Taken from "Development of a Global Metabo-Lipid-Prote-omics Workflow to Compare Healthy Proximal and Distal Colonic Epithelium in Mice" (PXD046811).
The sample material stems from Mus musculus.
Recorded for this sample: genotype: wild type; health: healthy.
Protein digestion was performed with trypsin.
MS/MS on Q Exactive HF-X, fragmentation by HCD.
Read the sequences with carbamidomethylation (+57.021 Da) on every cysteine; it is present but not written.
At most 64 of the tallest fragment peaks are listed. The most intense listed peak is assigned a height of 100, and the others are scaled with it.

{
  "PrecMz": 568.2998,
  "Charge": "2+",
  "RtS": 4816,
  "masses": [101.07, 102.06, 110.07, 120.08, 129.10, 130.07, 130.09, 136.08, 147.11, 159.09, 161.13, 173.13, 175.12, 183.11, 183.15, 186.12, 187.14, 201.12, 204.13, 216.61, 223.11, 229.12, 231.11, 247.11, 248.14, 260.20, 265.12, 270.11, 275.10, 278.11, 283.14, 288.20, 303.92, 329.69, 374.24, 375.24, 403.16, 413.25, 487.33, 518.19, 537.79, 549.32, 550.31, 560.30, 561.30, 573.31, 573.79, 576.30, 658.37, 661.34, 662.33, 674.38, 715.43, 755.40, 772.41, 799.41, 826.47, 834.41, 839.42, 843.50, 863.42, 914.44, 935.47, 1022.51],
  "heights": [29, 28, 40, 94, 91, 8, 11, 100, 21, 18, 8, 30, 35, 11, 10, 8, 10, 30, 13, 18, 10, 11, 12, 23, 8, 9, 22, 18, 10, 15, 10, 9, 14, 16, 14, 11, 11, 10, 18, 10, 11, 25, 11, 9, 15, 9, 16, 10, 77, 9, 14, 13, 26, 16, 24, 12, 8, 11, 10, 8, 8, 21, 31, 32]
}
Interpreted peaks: 175.12 y1 +R, 288.20 y2 +L, 375.24 y3 +S, 658.37 y5 +PW, 329.69 y5++, 772.41 y6 +N, 935.47 y7 +Y, 1022.51 y8 +S, 201.12 b2 +IS, 183.11 b2-H2O, 173.13 a2, 136.08 imm Y, 159.09 imm W
Top hit: ISYNPWSLR 0.99
PTMs: none | Chemical formula: C53H78N14O14 | Precursor mass error: +2.5 ppm | Bonds covered: 7 of 8 | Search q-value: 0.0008 | From protein: Inositol hexakisphosphate kinase 1 (Ip6k1, Q6PD10) | Position in protein: 178-186 | Species: Mus musculus | Precursor neutral mass: 1134.585 Da | Stretches of unproven order: P5-W6